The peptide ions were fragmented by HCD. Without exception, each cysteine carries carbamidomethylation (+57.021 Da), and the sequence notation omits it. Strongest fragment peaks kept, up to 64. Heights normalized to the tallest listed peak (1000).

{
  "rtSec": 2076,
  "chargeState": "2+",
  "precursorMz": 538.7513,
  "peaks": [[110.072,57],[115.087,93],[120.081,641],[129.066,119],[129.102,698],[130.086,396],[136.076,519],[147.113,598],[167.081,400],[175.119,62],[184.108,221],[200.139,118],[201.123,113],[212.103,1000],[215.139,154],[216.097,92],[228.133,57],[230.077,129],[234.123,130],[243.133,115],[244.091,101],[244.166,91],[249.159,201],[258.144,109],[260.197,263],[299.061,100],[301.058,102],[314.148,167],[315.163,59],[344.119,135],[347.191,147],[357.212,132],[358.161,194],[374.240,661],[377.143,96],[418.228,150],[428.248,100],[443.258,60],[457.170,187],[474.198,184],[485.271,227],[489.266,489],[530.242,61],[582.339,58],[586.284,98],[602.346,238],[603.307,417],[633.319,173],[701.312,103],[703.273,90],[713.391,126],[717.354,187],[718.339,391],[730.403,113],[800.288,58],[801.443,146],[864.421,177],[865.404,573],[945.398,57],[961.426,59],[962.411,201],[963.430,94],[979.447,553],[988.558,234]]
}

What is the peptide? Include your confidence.
1. PNFDNN[Deamidated]NIK	high, 98%

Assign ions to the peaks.
120.081 immonium F, 129.102 y1-H2O, 130.086 y1-NH3, 147.113 y1, 184.108 a2, 200.139 int. NI-CO, 212.103 b2, 228.133 int. NI, 230.077 int. DN, 260.197 y2, 344.119 int. NN[Deamidated]N, 357.212 y3-NH3, 374.240 y3, 377.143 int. NFD, 457.170 b4-NH3, 474.198 b4, 489.266 y4, 530.242 precursor-NH3++, 586.284 y5-NH3, 603.307 y5, 701.312 y6-NH3, 703.273 b6, 718.339 y6, 800.288 b7-NH3, 865.404 y7, 979.447 y8

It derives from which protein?
DnaJ homolog subfamily B member 11 (DNAJB11, Q9UBS4), residues 307 to 315.